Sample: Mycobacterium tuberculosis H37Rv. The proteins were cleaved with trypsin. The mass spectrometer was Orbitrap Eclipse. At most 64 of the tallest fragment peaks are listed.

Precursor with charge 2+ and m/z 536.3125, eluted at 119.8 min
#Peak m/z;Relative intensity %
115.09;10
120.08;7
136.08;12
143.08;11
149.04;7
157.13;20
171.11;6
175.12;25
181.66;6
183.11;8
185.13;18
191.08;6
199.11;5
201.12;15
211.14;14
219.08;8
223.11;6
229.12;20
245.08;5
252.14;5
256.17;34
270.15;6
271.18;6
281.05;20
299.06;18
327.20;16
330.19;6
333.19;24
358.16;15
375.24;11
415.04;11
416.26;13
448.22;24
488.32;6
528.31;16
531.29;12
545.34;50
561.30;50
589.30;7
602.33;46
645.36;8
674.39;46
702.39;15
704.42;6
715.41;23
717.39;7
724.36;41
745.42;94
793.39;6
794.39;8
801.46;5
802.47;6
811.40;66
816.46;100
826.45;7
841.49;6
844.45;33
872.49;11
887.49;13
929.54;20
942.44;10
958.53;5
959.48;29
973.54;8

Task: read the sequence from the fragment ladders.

Precursor m/z 536.3125, charge 2+, neutral mass 1070.610 Da.

y ions read from the C-terminal end; the starting point is water plus a proton (19.018):
y1 175.12: +156.10 = R
y3 375.24: +200.12 = a gap that could be L/I + S, or T + V
y4 488.32: +113.08 = L/I
y5 545.34: +57.02 = G
y6 674.39: +129.05 = E
y7 745.42: +71.03 = A
y8 816.46: +71.04 = A
y9 929.54: +113.08 = L/I
From the last y ion to the intact peptide (MH+): 142.08 = tentatively A + A

The b series is read from the N-terminus and starts from a proton (1.007):
b2 143.08: +142.07 = tentatively A + A
b3 256.17: +113.09 = L/I
b4 327.20: +71.03 = A

Reading, N- to C-terminus: [142.07 Da]LAAEGL[200.12 Da]R (unresolved stretches are given as masses). Each L may be isoleucine.

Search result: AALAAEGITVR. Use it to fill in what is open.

Gap 142.07 -> AA (142.074)
Gap 200.12 -> TV (200.116)
Calculated mass 1070.608 Da; observed 1070.610 Da.

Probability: 0.99
Peak annotations: y8 816.46; y7 745.42; y5 545.34; y6 674.39; b3 256.17; y1 175.12; y9 929.54; b4 327.20; y5-NH3 528.31; b2 143.08; y3 375.24; a2 115.09; y4 488.32
Looks chimeric with: LDELADQLR, charge 2, m/z 536.79; its peaks: b2 229.12; b3 358.16; y3 416.26; y4 531.29; y5 602.33; y6 715.41; y7 844.45; y8 959.48